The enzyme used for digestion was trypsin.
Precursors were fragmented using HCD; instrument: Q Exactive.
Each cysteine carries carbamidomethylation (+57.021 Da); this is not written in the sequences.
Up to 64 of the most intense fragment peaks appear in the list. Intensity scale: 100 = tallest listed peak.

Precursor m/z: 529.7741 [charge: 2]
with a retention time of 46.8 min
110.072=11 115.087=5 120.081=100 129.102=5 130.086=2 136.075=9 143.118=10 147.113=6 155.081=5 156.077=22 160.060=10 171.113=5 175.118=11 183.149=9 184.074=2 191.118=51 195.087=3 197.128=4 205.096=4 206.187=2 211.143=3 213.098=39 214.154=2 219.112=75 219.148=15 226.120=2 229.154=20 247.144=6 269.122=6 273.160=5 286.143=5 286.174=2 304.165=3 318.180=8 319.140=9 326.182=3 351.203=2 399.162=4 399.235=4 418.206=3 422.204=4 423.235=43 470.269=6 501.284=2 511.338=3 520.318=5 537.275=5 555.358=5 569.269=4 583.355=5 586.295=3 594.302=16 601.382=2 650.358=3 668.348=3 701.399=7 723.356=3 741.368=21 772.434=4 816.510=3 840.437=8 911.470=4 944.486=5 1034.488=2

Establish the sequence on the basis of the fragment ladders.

Precursor neutral mass is 1057.534 Da (m/z 529.7741, charge state 2+).

In the y series, reading runs from the C-terminus and begins at water plus a proton (19.018):
y1 156.077: +137.059 = H
y2 213.098: +57.021 = G
y3 326.182: +113.084 = L/I
y4 423.235: +97.053 = P
y5 537.275: +114.040 = N
y6 594.302: +57.027 = G
y7 741.368: +147.066 = F
y8 840.437: +99.069 = V
y9 911.470: +71.033 = A
Whole peptide (MH+) minus the last y ion: 147.07 = F

b ladder, starting at 1.007 for a proton, read from the N-terminus:
b2 219.112: +218.105 = maybe A + F; order not shown
b3 318.180: +99.068 = V

So the match is FAVFGNPIGH, and its mass works out to 1057.535 Da. The steps do not tell L from I, so the letters chosen there are not shown by the ladders.

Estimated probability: 99%
Assignments:
ion	m/z
y1	156.08
y2	213.10
y3	326.18
y4	423.24
y5	537.28
y6	594.30
y7	741.37
y8	840.44
y9	911.47
b2	219.11
b3	318.18
y2-H2O	195.09
a2	191.12
int(AV-CO)	143.12
int(AV)	171.11
int(PI-CO)	183.15
int(FG)	205.10
int(PI)	211.14
int(VF-CO)	219.15
int(VF)	247.14
int(GNP)	269.12
int(VFG)	304.17
int(FGN)	319.14
int(VFGN)	418.21
imm(H)	110.07
imm(F)	120.08